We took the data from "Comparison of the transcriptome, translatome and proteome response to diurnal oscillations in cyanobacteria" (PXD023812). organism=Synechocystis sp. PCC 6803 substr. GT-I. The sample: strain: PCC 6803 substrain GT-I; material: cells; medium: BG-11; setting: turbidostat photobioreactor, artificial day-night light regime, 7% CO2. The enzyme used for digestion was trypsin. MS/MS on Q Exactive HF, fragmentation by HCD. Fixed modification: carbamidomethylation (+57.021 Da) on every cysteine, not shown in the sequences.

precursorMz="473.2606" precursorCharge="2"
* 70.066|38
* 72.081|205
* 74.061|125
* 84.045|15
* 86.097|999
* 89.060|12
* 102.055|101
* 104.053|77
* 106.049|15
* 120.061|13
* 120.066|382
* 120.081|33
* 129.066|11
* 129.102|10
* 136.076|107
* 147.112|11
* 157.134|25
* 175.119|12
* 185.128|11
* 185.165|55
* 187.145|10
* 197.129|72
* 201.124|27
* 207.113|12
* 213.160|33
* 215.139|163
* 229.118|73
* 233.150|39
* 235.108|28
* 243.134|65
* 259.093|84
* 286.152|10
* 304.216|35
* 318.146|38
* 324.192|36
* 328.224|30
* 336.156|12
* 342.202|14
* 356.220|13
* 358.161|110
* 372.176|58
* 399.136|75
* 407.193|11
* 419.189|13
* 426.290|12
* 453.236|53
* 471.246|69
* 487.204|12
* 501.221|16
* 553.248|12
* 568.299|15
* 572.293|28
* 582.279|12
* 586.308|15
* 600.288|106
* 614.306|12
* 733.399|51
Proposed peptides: {"EIVEEILT": "confident, 99%"}
PTMs: none
Monoisotopic mass: 944.5066 Da
Error: +0.0 ppm
From protein: ParA family chromosome partitioning protein (sll6036, Q6YRW8)
Residues: 194-201
Precursor neutral mass: 944.507 Da
Fragment annotation:
* 70.066|38 unknown
* 72.081|205 Imm-V
* 74.061|125 Imm-T
* 84.045|15 Imm-E-H2O
* 86.097|999 Imm-L/I
* 89.060|12 unknown
* 102.055|101 a1
* 104.053|77 unknown
* 106.049|15 unknown
* 120.061|13 unknown
* 120.066|382 y1
* 120.081|33 unknown
* 129.066|11 unknown
* 129.102|10 unknown
* 136.076|107 unknown
* 147.112|11 unknown
* 157.134|25 unknown
* 175.119|12 unknown
* 185.128|11 unknown
* 185.165|55 int. IV-CO
* 187.145|10 unknown
* 197.129|72 unknown
* 201.124|27 int. VE-CO
* 207.113|12 unknown
* 213.160|33 int. IV
* 215.139|163 a2
* 229.118|73 int. VE
* 233.150|39 y2
* 235.108|28 unknown
* 243.134|65 b2
* 259.093|84 int. EE
* 286.152|10 unknown
* 304.216|35 unknown
* 318.146|38 unknown
* 324.192|36 b3-H2O
* 328.224|30 y3-H2O
* 336.156|12 unknown
* 342.202|14 b3
* 356.220|13 int. EIL
* 358.161|110 int. VEE
* 372.176|58 int. EEI
* 399.136|75 unknown
* 407.193|11 unknown
* 419.189|13 unknown
* 426.290|12 unknown
* 453.236|53 b4-H2O
* 471.246|69 b4
* 487.204|12 unknown
* 501.221|16 unknown
* 553.248|12 unknown
* 568.299|15 unknown
* 572.293|28 a5
* 582.279|12 b5-H2O
* 586.308|15 y5-H2O
* 600.288|106 b5
* 614.306|12 unknown
* 733.399|51 unknown